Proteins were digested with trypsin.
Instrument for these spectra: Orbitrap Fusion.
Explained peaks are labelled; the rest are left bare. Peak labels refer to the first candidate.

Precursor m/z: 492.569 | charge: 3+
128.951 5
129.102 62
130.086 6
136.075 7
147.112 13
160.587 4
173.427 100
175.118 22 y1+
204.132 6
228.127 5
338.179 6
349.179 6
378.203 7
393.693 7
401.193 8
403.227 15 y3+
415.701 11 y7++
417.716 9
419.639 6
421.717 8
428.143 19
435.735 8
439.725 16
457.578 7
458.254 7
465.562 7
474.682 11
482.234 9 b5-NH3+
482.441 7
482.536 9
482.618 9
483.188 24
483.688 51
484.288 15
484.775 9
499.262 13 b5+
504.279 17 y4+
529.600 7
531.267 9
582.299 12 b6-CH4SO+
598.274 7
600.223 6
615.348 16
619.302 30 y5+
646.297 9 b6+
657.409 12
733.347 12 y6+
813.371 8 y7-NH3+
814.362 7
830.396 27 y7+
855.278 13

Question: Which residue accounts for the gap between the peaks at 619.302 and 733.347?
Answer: gap=114.045; residue=asparagine (N); residue mass=114.043

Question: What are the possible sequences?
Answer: {"AKANNM[+15.9949]PNDTIDR": "firm"}

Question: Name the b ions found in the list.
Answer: b5 and b6.

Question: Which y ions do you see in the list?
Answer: y1, y3, y4, y5, y6 and y7.

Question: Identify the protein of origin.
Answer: Probable transcriptional regulatory protein ABID13_005685 (ABID13_005685, A0A3E2VFT0, Enterocloster citroniae), residues 56 to 68; the same sequence is also encoded elsewhere (other genes: 2).